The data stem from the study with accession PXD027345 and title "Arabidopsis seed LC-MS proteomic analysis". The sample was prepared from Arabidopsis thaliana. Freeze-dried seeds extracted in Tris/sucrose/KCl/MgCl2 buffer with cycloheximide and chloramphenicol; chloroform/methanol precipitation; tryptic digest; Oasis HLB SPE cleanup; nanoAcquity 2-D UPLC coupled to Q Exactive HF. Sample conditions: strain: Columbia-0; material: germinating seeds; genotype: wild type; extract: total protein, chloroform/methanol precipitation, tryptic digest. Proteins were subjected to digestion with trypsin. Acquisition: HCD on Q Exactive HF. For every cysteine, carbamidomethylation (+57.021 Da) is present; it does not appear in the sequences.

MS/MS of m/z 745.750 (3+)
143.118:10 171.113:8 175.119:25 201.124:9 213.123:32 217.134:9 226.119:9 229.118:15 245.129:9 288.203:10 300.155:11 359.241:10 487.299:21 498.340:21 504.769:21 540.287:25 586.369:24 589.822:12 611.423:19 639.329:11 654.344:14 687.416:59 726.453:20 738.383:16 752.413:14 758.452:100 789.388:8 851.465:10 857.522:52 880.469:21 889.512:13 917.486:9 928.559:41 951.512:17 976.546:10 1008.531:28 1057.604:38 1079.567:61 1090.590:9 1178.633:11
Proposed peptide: SMIGHLLGAAGAVEAVATVQAIR
Match probability: 0.98
Competing matches: n/a
Mods: none
Molecular formula: C97H167N29O29S
Fragment assignments: y1 175.119, y2 288.203, y3 359.241, y4 487.299, y5 586.369, y6 687.416, y7 758.452, y8 857.522, y9 928.559, y10 1057.604, b6 639.329, b7 752.413, b9 880.469, b10 951.512, b11 1008.531, b11++ 504.769, b12 1079.567, b12++ 540.287, b13 1178.633, b13++ 589.822, b14++ 654.344, internal IG-CO 143.118, internal IG 171.113, internal TV 201.124, internal VE 229.118, internal AVE 300.155